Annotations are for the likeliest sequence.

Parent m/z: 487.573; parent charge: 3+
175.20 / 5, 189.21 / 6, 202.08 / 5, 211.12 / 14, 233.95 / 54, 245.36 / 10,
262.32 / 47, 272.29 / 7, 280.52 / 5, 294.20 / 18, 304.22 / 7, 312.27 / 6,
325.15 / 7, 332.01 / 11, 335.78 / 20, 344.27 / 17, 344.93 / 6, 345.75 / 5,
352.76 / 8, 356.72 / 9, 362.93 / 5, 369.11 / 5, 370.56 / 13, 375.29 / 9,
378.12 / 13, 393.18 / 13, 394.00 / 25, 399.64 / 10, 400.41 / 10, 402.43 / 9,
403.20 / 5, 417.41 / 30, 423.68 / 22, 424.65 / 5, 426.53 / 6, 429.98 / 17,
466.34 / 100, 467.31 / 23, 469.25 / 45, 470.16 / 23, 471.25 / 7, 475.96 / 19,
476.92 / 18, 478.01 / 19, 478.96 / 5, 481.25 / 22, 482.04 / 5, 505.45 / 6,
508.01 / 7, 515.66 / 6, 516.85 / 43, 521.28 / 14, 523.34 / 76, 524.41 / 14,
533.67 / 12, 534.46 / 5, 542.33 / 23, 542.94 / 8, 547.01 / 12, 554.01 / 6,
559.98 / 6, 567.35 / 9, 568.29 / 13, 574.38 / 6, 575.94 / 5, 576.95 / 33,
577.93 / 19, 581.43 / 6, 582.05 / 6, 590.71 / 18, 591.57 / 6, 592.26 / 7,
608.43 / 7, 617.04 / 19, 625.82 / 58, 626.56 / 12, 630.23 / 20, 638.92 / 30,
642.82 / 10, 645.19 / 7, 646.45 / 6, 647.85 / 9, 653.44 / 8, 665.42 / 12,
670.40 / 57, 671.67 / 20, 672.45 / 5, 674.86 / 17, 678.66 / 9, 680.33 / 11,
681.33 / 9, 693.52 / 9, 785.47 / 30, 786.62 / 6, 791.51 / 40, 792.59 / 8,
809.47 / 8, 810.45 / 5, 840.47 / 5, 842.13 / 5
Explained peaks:
y1	175.20
b2	211.12
y4++	233.95
y5++	262.32
y2-H2O	294.20
y2	312.27
y6++	335.78
b3	378.12
y4	466.34
y4 13C	467.31
y5	523.34
y5 13C	524.41
y10++	542.33
b10++	547.01
y11-H3PO4++	576.95
b5	592.26
y11++	625.82
y6	670.40
b7	791.51
b7 13C	792.59
b8-H3PO4	840.47
Interpretation: LPS(+79.97)ITAQFGPGHR, 0.70; LPSIT(+79.97)AQFGPGHR, 0.25

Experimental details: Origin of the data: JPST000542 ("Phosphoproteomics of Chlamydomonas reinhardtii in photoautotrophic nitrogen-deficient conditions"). Sample details: organism: Chlamydomonas reinhardtii; material: cells; genotype: tar1-1 mutant; medium: photoautotrophic, nitrogen-deficient, air with 5% CO2. The peptides result from digestion with trypsin. Instrument used: LTQ Orbitrap. Fragment masses are of low resolution, good to about 0.5 m/z.